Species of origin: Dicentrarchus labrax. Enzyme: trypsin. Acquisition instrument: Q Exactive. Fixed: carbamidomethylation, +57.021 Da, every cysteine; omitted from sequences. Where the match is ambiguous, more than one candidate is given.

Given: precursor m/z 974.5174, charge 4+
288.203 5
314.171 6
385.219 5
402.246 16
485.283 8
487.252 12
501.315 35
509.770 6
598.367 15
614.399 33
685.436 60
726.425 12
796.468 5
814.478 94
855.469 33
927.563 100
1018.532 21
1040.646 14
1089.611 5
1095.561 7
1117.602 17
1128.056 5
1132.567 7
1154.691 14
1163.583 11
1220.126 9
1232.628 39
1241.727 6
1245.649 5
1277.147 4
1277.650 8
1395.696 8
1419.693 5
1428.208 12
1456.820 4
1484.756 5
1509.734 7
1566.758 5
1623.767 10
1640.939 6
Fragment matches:
- 288.203: y2
- 402.246: y3
- 501.315: y4
- 614.399: y5
- 685.436: y6
- 814.478: y7
- 927.563: y8
- 1040.646: y9
- 1154.691: y10
- 1241.727: y11
- 1456.820: y13
- 1640.939: y15
- 485.283: b4
- 598.367: b5
- 726.425: b6
- 855.469: b7
- 1018.532: b8
- 509.770: b8^2+
- 1117.602: b9
- 1232.628: b10
- 1395.696: b11
- 1509.734: b12
- 1566.758: b13
- 1623.767: b14
- 1128.056: b20^2+
- 1163.583: b21^2+
- 1220.126: b22^2+
- 1277.147: b23^2+
- 1428.208: b26^2+
- 1484.756: b27^2+
- 385.219: y3-17
- 796.468: y7-18
- 1419.693: b26-17^2+
- 1089.611: a9
- 314.171: int(IEA)
- 1277.650: b23^2+ iso1
Ranked matches:
1. RISQIQEYVDYNGGPGVQHIALNTSNIIEAIVNLR: 0.99
Chemical formula: C171H276N50O54; Calculated monoisotopic mass: 3894.0388 Da; Intensity explained: 96%; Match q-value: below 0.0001; Source protein: 4-hydroxyphenylpyruvate dioxygenase (hpda, A0A8C4GVK9); Species: Dicentrarchus labrax; Observed mass: 3894.040 Da; Residues whose order the peaks leave open: R1-Q4, P15-I20, L34-R35